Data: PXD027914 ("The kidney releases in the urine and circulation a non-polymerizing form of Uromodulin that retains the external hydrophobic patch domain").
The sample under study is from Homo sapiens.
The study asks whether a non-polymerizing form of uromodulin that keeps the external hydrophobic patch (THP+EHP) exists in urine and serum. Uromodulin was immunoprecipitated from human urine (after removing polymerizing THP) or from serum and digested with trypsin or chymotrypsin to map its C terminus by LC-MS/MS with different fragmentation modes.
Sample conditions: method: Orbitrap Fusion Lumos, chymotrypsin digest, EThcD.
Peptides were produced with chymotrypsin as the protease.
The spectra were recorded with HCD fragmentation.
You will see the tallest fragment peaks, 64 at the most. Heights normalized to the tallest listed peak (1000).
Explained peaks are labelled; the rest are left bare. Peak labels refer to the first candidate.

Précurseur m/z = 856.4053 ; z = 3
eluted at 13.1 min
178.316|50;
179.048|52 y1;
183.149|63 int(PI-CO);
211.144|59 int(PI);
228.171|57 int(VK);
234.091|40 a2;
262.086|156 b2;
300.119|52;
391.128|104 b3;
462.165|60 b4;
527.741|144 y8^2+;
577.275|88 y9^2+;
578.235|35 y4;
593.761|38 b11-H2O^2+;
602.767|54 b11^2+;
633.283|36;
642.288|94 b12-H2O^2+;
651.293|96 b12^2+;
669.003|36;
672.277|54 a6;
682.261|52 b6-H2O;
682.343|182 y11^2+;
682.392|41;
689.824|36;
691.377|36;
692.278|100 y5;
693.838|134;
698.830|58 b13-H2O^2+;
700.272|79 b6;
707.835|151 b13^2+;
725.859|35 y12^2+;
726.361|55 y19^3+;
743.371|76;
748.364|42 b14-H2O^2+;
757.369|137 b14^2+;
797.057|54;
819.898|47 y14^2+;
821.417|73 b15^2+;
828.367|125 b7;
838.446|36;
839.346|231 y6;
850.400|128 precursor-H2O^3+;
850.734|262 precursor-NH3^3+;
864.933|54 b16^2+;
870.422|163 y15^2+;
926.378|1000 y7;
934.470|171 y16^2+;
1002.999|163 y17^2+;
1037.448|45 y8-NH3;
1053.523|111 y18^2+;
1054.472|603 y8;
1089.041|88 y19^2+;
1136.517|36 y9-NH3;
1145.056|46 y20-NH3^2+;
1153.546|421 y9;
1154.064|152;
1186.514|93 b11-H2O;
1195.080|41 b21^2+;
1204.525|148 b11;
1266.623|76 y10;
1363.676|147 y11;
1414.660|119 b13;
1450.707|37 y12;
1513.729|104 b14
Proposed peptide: TC[Carbamidomethyl]EATHKTSTSPIVKSFNRNEC[Carbamidomethyl]
P(correct): 99%
Also possible: none found
Mods: carbamidomethylation on C2 and carbamidomethylation on C22; Chemical formula: C105H171N33O38S2; Precursor mass error: +1.4 ppm; Explained intensity: 90%; Bonds covered: 17 of 21